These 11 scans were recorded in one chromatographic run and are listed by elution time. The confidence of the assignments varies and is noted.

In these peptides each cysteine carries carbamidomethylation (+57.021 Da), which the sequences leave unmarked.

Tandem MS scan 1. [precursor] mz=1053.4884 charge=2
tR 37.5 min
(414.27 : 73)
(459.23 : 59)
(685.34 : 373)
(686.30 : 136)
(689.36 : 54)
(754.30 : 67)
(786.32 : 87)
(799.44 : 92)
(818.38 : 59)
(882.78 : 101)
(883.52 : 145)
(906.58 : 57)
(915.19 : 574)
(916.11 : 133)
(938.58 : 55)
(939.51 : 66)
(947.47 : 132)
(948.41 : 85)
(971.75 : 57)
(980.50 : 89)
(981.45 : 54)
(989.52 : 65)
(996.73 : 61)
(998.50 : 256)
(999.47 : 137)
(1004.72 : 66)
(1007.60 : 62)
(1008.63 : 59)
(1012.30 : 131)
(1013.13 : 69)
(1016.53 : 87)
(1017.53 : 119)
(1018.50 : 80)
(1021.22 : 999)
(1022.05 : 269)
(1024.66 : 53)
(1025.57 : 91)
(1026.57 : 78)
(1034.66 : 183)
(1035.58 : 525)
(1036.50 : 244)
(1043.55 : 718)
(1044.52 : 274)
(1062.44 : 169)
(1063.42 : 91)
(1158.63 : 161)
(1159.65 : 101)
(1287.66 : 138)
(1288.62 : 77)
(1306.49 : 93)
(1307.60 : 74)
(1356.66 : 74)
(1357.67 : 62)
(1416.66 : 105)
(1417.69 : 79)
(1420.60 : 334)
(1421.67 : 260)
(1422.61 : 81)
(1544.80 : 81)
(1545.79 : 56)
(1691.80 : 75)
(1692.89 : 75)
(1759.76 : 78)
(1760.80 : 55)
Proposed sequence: LYHM[Oxidation]QEEDPFNPELQAK with an M+1 precursor, probability 0.99
Measured neutral mass: 2104.962 Da (M+1 peak) | Residues whose order the peaks leave open: P9-F10, P12-E13, Q15-K17
Ion assignments: 414.27 = b3; 459.23 = y4; 685.34 = y6; 686.30 = y6 M+1; 689.36 = b5; 799.44 = y7; 818.38 = b6; 915.19 = y15 2+; 947.47 = b7; 948.41 = b7 M+1; 996.73 = y16 2+; 1025.57 = y9-H2O; 1043.55 = y9; 1044.52 = y9 M+1; 1062.44 = b8; 1063.42 = b8 M+1; 1158.63 = y10; 1159.65 = y10 M+1; 1287.66 = y11; 1306.49 = b10; 1307.60 = b10 M+1; 1416.66 = y12; 1417.69 = y12 M+1; 1420.60 = b11; 1421.67 = b11 M+1; 1544.80 = y13; 1545.79 = y13 M+1; 1691.80 = y14; 1692.89 = y14 M+1; 1759.76 = b14; 1760.80 = b14 M+1

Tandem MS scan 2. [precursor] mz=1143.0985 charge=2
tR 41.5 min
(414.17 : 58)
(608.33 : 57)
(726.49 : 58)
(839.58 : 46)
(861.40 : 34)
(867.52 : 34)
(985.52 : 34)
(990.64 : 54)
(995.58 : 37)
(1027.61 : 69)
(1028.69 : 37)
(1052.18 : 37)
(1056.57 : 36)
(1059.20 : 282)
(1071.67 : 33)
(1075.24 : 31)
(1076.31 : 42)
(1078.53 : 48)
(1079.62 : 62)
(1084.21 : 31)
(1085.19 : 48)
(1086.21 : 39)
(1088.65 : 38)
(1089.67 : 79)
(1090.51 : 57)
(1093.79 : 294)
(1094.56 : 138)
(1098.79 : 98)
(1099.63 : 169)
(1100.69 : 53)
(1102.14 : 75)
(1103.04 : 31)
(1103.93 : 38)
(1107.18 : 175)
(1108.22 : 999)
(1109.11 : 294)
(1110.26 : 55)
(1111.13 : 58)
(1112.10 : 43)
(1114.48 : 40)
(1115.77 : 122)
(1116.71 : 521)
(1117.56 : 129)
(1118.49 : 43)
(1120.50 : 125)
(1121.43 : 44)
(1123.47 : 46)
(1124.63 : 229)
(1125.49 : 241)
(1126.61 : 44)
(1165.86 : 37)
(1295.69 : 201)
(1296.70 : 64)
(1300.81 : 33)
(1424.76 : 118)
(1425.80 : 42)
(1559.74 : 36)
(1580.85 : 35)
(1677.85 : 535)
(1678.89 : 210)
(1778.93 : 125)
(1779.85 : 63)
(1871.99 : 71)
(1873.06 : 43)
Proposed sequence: PAPAGITPGVEPAAAGSDAAAVPAAR, probability 0.90
Measured neutral mass: 2284.182 Da | Residues whose order the peaks leave open: P1-A2, P3-I6, G9-V10, P12-A14, G16-D18, A19-V22, P23-R26
Ion assignments: 414.17 = y4; 608.33 = b7; 726.49 = y8; 839.58 = y19 2+; 861.40 = b10; 985.52 = y11; 990.64 = b11; 1056.57 = y12; 1059.20 = y24 2+; 1295.69 = y15; 1296.70 = y15 M+1; 1300.81 = b15; 1424.76 = y16; 1425.80 = y16 M+1; 1559.74 = b18; 1580.85 = y18; 1677.85 = y19; 1678.89 = y19 M+1; 1778.93 = y20; 1779.85 = y20 M+1; 1871.99 = b22; 1873.06 = b22 M+1

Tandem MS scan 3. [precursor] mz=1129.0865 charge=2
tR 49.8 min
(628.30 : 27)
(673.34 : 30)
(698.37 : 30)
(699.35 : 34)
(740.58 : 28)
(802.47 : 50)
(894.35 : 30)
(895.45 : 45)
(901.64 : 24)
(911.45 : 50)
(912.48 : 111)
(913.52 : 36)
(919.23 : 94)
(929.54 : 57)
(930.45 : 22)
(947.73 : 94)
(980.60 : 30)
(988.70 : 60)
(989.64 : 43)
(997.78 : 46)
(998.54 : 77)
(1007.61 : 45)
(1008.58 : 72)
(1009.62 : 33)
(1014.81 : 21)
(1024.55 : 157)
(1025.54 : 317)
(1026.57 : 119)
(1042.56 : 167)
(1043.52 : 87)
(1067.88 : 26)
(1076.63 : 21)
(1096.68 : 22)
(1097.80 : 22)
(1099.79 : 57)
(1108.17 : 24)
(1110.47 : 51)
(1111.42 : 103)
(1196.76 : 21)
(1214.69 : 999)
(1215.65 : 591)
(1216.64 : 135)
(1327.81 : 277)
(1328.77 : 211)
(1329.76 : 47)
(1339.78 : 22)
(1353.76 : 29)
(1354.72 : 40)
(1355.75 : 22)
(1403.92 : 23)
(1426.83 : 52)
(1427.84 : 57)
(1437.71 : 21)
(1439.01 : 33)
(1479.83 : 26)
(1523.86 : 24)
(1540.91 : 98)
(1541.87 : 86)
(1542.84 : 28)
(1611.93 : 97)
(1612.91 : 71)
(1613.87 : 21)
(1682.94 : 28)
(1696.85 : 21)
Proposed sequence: FNTGPGAANVIPESVELQGTVR with an M+1 precursor, probability 0.99
Measured neutral mass: 2256.158 Da (M+1 peak) | Residues whose order the peaks leave open: F1-T3, P5-G6, N9-V10, P12-E13, V15-E16, Q18-R22
Ion assignments: 628.30 = b7-NH3; 673.34 = y6; 698.37 = b8-H2O; 699.35 = b8-NH3; 901.64 = y8; 911.45 = b10-H2O; 912.48 = b10-NH3; 913.52 = b10-NH3 M+1; 919.23 = y18 2+; 929.54 = b10; 930.45 = b10 M+1; 947.73 = y19 2+; 988.70 = y9; 989.64 = y9 M+1; 1024.55 = b11-H2O; 1025.54 = b11-NH3; 1026.57 = b11-NH3 M+1; 1042.56 = b11; 1043.52 = b11 M+1; 1196.76 = y11-H2O; 1214.69 = y11; 1215.65 = y11 M+1; 1327.81 = y12; 1328.77 = y12 M+1; 1355.75 = b14; 1437.71 = b15-NH3; 1523.86 = y14-NH3; 1540.91 = y14; 1541.87 = y14 M+1; 1611.93 = y15; 1612.91 = y15 M+1; 1682.94 = y16; 1696.85 = b17

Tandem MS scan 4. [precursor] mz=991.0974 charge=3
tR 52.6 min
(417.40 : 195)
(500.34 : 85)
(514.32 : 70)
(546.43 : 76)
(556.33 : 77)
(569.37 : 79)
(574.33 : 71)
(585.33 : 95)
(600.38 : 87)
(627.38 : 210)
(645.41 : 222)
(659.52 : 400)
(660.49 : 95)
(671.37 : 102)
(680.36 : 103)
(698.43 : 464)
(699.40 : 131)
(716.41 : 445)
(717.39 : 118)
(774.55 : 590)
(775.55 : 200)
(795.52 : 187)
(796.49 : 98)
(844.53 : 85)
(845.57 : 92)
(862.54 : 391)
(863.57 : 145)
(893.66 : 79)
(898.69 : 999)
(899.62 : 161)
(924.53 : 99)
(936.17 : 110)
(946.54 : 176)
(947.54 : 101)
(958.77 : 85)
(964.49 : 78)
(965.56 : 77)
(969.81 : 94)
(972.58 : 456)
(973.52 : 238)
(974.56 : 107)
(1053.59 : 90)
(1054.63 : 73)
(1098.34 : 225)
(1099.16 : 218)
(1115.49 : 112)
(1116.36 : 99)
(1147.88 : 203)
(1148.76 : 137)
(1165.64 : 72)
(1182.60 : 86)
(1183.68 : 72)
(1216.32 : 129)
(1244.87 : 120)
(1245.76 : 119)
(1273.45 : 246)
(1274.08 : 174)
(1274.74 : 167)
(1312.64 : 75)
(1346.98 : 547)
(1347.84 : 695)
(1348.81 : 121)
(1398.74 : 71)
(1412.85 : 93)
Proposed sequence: YIFGGHVAEYMEEMEEEEPEKYMK with an M+3 precursor, probability 0.99
Measured neutral mass: 2970.270 Da (M+3 peak) | Residues whose order the peaks leave open: Y1-I2, E9-E15, K21-K24
Ion assignments: 569.37 = y4; 680.36 = y5-H2O; 698.43 = y5; 774.55 = b7; 775.55 = b7 M+1; 795.52 = y6; 796.49 = y6 M+1; 845.57 = b8; 924.53 = y7; 946.54 = a9; 958.77 = b16 2+; 1053.59 = y8; 1054.63 = y8 M+1; 1098.34 = y17 2+; 1147.88 = y18 2+; 1165.64 = y9-NH3; 1182.60 = y9; 1183.68 = y9 M+1; 1216.32 = y19 2+; 1244.87 = y20 2+; 1273.45 = y21 2+; 1346.98 = y22 2+

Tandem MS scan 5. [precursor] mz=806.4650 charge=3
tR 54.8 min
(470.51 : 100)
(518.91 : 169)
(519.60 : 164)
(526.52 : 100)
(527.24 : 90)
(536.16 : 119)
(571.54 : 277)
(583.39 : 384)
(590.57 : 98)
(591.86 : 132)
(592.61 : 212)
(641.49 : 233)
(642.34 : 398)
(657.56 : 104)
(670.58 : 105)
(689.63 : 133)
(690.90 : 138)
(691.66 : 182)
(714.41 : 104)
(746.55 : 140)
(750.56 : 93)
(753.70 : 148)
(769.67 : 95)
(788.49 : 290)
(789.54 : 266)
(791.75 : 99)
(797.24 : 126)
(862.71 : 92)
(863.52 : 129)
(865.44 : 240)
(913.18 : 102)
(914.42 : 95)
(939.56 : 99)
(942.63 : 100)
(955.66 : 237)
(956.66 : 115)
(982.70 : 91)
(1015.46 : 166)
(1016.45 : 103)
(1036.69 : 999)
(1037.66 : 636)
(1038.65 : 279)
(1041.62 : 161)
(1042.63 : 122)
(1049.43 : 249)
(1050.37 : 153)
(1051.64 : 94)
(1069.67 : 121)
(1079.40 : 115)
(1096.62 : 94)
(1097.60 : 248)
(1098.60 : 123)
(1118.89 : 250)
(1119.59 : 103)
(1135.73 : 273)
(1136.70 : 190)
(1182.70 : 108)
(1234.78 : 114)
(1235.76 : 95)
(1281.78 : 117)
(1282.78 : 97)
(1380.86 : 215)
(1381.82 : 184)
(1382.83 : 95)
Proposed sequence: YRPPMPILTLVVPHLVSDQLK with an M+1 precursor, probability 0.99
Measured neutral mass: 2416.373 Da (M+1 peak) | Residues whose order the peaks leave open: Y1-R2, P3-T9, H14-L15, S17-D18, L20-K21
Ion assignments: 470.51 = y8 2+; 590.57 = y5; 641.49 = b11 2+; 689.63 = y6; 690.90 = b12 2+; 939.56 = y8; 1015.46 = b18 2+; 1036.69 = y9; 1037.66 = y9 M+1; 1049.43 = y19 2+; 1051.64 = b9-H2O; 1069.67 = b9; 1079.40 = b19 2+; 1135.73 = y10 or b20 2+; 1182.70 = b10; 1234.78 = y11; 1235.76 = y11 M+1; 1281.78 = b11; 1282.78 = b11 M+1; 1380.86 = b12; 1381.82 = b12 M+1

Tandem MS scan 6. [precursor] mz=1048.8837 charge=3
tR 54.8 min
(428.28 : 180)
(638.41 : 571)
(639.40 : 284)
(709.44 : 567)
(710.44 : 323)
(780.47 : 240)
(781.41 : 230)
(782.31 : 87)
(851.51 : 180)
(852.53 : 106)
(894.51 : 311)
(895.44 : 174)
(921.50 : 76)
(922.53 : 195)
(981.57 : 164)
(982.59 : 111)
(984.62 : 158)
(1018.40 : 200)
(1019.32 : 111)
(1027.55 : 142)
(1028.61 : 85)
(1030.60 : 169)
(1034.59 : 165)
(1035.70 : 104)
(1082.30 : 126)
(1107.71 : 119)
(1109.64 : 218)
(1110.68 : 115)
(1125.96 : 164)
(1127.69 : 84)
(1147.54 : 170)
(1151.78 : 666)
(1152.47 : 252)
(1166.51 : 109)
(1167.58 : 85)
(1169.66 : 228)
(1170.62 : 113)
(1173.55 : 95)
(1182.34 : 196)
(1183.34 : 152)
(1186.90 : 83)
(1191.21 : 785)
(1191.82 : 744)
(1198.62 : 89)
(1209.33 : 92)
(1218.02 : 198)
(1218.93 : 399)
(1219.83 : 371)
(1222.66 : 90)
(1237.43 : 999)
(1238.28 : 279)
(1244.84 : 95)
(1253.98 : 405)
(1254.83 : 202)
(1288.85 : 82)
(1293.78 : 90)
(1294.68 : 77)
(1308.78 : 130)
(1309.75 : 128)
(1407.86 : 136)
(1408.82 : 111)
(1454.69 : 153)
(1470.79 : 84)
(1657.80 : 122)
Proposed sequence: AAPVASAAAAISAGGAAVATEAAADGQAAAAPLPSPK with an M+1 precursor, probability 0.98
Measured neutral mass: 3143.629 Da (M+1 peak) | Residues whose order the peaks leave open: A1-A7, A13-G14, A19-A23, G26-Q27, P32-L33, P34-K37
Ion assignments: 428.28 = y4; 638.41 = y6; 709.44 = y7; 780.47 = y8; 851.51 = y9; 852.53 = y9 M+1; 894.51 = b11; 895.44 = b11 M+1; 922.53 = y10; 981.57 = b12; 982.59 = b12 M+1; 1034.59 = b13-H2O; 1035.70 = b13-H2O M+1; 1082.30 = y25 2+; 1107.71 = y12; 1109.64 = b14; 1110.68 = b14 M+1; 1125.96 = y26 2+; 1147.54 = b28 2+; 1166.51 = b15; 1167.58 = b15 M+1; 1182.34 = y27 2+; 1218.02 = b30 2+ or y28 2+; 1222.66 = y13; 1244.84 = b31-H2O 2+ or y29-NH3 2+; 1253.98 = b31 2+; 1288.85 = y30 2+; 1293.78 = y14; 1294.68 = y14 M+1; 1308.78 = b17; 1309.75 = b17 M+1; 1407.86 = b18; 1408.82 = b18 M+1

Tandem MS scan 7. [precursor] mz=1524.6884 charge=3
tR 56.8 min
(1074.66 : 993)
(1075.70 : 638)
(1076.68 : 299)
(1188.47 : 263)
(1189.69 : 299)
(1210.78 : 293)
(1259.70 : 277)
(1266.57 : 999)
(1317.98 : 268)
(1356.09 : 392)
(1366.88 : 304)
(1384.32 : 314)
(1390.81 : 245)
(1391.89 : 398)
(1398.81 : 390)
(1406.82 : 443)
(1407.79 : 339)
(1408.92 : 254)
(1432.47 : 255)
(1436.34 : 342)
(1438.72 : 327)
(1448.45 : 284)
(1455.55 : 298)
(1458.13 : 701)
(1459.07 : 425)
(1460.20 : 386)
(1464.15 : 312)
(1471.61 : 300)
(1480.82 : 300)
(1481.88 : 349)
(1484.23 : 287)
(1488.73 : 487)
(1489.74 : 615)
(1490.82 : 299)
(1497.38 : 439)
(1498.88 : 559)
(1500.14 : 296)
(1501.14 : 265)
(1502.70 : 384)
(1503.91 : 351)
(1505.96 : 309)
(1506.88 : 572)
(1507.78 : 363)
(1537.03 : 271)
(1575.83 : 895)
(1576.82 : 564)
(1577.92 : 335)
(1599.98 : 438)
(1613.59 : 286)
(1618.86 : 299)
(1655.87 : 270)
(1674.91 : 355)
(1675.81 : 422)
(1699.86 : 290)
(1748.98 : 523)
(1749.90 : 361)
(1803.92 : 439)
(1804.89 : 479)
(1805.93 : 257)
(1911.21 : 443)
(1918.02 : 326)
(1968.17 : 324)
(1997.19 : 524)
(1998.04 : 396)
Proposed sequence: LEDFMIM[Oxidation]CGPSEAEHQTSWVCGAIEVSN[Deamidated]DANPDFTQVVIR with an M+2 precursor, probability 0.40 or LEDFMIM[Oxidation]CGPSEAEHQTSWVCGAIEVSNDAN[Deamidated]PDFTQVVIR with an M+2 precursor, probability 0.15 or LEDFMIM[Oxidation]CGPSEAEHQTSWVCGAIEVSNDANPDFTQVVIR with an M+3 precursor, probability 0.15 or LEDFMIM[Oxidation]CGPSEAEHQ[Deamidated]TSWVCGAIEVSNDANPDFTQVVIR with an M+2 precursor, probability 0.10
A deamidated peptide is hard to tell from a heavier isotope of the unmodified one.
Measured neutral mass: 4571.043 Da (M+2 peak)
Ion assignments (best match): 1074.66 = y9; 1075.70 = y9 M+1; 1259.70 = y11; 1317.98 = b23-H2O 2+; 1448.45 = b25 2+; 1489.74 = y13; 1490.82 = y13 M+1; 1537.03 = y27 2+; 1576.82 = y14; 1577.92 = y14 M+1; 1675.81 = y15; 1748.98 = b31 2+; 1804.89 = y16; 1805.93 = y16 M+1; 1911.21 = y34 2+; 1918.02 = y17; 1968.17 = y35 2+

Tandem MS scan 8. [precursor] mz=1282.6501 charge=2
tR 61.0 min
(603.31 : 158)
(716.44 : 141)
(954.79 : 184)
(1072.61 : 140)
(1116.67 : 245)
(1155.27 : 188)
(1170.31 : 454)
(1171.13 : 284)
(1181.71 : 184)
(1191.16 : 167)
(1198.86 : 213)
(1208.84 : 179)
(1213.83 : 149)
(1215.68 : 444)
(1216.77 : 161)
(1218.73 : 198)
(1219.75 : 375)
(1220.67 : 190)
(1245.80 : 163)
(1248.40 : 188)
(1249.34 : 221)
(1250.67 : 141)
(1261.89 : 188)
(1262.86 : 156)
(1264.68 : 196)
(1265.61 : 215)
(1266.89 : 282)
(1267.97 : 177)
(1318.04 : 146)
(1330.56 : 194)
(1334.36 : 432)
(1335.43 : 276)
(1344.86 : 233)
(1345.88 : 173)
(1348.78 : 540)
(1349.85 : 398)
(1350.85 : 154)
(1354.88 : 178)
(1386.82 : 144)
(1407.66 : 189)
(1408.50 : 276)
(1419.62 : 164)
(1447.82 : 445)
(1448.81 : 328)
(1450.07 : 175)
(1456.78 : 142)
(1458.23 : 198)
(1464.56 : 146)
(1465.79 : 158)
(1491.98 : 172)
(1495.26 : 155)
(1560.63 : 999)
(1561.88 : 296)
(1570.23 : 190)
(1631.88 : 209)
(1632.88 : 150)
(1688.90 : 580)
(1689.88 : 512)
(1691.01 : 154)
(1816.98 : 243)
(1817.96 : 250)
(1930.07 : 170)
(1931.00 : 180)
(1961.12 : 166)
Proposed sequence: FKENDIQGALVEFENIIAMEPR with an M+1 precursor, probability 0.99
Measured neutral mass: 2563.286 Da (M+1 peak) | Residues whose order the peaks leave open: K2-D5, A9-L10, E14-I16, A18-R22
Ion assignments: 603.31 = y5; 716.44 = y6; 1072.61 = y9; 1116.67 = b10; 1208.84 = y21 2+; 1215.68 = b11; 1216.77 = b11 M+1; 1219.75 = y10; 1220.67 = y10 M+1; 1344.86 = b12; 1345.88 = b12 M+1; 1348.78 = y11; 1349.85 = y11 M+1; 1447.82 = y12; 1448.81 = y12 M+1; 1631.88 = y14; 1632.88 = y14 M+1; 1688.90 = y15; 1689.88 = y15 M+1; 1816.98 = y16; 1817.96 = y16 M+1; 1930.07 = y17; 1931.00 = y17 M+1; 1961.12 = b17

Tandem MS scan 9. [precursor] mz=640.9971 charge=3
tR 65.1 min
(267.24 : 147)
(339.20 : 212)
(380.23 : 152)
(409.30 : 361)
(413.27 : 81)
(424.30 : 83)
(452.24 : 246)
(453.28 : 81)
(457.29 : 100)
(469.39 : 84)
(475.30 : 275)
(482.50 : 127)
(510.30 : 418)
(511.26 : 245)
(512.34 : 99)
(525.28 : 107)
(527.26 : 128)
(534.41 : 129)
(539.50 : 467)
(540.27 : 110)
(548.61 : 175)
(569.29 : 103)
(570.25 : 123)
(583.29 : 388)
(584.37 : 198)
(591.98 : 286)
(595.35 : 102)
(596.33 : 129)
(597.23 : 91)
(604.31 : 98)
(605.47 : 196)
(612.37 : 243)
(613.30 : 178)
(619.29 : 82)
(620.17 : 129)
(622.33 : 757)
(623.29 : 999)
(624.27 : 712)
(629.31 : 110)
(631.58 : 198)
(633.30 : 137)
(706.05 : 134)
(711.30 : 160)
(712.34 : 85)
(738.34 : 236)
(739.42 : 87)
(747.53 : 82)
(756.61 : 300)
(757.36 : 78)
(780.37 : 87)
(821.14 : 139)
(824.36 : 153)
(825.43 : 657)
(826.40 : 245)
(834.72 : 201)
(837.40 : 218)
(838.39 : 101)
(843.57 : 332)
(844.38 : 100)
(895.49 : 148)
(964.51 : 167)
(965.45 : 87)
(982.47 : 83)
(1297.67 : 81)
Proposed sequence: SFFSEIIASISDITFSR with an M+1 precursor, probability 0.99
Measured neutral mass: 1919.969 Da (M+1 peak) | Residues whose order the peaks leave open: S1-F2, F3-I6, F15-R17
Ion assignments: 409.30 = y3; 510.30 = y4; 539.50 = b10-H2O 2+; 548.61 = b10 2+ or y10 2+; 591.98 = b11 2+; 605.47 = y11 2+; 623.29 = y5; 706.05 = b13 2+; 711.30 = b6; 712.34 = b6 M+1; 738.34 = y6; 739.42 = y6 M+1; 747.53 = b14-H2O 2+; 756.61 = b14 2+; 821.14 = b15-H2O 2+; 824.36 = b7; 825.43 = y7; 826.40 = y7 M+1; 843.57 = y15 2+; 895.49 = b8; 964.51 = b9-H2O; 965.45 = b9-H2O M+1; 982.47 = b9; 1297.67 = b12

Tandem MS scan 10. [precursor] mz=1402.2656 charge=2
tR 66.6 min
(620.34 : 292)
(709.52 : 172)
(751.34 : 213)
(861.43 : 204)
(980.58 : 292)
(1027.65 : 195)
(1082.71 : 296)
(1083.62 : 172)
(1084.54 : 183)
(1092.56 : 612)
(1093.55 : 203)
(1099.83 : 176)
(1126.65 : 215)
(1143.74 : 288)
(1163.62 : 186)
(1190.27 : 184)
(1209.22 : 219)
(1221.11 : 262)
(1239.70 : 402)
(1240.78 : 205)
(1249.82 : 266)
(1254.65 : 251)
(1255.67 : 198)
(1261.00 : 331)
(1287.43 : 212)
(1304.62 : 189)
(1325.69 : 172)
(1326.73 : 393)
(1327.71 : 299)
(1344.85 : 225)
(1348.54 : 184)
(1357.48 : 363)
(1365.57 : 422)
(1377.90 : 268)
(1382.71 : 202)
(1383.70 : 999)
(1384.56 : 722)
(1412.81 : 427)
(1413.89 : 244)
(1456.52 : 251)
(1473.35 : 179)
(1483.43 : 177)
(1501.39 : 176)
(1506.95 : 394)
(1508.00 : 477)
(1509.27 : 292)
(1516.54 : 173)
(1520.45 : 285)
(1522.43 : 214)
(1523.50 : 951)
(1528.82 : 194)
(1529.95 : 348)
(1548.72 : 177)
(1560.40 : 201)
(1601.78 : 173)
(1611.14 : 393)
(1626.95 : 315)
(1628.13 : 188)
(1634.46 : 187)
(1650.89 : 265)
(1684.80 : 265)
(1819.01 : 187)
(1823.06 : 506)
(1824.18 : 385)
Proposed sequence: GIALEGVPNEPVTLSAGAVFFIGVAFAR with an M+1 precursor, probability 0.55
Measured neutral mass: 2802.517 Da (M+1 peak)
Ion assignments: 620.34 = y6; 709.52 = a8; 980.58 = b10; 1027.65 = y9; 1126.65 = y10; 1254.65 = y12; 1255.67 = y12 M+1; 1325.69 = y13; 1412.81 = y14; 1413.89 = y14 M+1; 1548.72 = b16; 1626.95 = y16; 1628.13 = y16 M+1; 1823.06 = y18; 1824.18 = y18 M+1

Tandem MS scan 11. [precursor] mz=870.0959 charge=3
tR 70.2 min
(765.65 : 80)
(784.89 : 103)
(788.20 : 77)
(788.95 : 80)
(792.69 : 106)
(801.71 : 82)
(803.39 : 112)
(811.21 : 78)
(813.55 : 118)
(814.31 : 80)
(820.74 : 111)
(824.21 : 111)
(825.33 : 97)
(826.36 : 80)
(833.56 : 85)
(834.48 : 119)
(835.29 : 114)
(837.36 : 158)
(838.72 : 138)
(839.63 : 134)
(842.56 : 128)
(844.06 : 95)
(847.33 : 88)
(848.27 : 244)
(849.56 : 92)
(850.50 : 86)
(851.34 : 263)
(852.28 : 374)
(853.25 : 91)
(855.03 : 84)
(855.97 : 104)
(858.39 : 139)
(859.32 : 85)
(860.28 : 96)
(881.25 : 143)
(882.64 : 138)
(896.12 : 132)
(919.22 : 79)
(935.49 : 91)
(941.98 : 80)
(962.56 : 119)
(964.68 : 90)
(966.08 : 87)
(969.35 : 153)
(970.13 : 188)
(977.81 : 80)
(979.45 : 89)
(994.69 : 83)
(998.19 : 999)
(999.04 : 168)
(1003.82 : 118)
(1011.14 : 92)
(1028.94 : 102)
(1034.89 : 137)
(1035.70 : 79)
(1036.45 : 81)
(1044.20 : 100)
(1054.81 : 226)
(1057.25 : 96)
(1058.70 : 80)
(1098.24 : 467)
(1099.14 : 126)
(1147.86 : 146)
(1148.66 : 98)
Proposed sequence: AEIVSLGFNTGGDLIVTGSFDHDSR with an M+1 precursor, probability 0.85
Measured neutral mass: 2607.266 Da (M+1 peak) | Residues whose order the peaks leave open: A1-I3, S5-L6, G7-F8, N9-T10, G11-R25
Ion assignments: 788.20 = y15 2+; 896.12 = y17 2+; 998.19 = y19 2+; 1098.24 = y21 2+; 1147.86 = y22 2+

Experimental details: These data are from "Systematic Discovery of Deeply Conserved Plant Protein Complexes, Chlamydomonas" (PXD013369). The sample was prepared from Chlamydomonas reinhardtii. Co-fractionation mass spectrometry (CF-MS) of Chlamydomonas reinhardtii native protein extracts, used to find conserved plant protein complexes. Whole-organism extract of strain UTEX 90 was separated by size exclusion and by ion exchange chromatography. An attempted nuclear extract of the cell-wall-less strain UTEX 2337 was separated by size exclusion. Each fraction was analysed by LC-MS/MS. The digesting enzyme was trypsin. The spectra were recorded with CID fragmentation. Expect fragment mass errors of up to 0.5 m/z.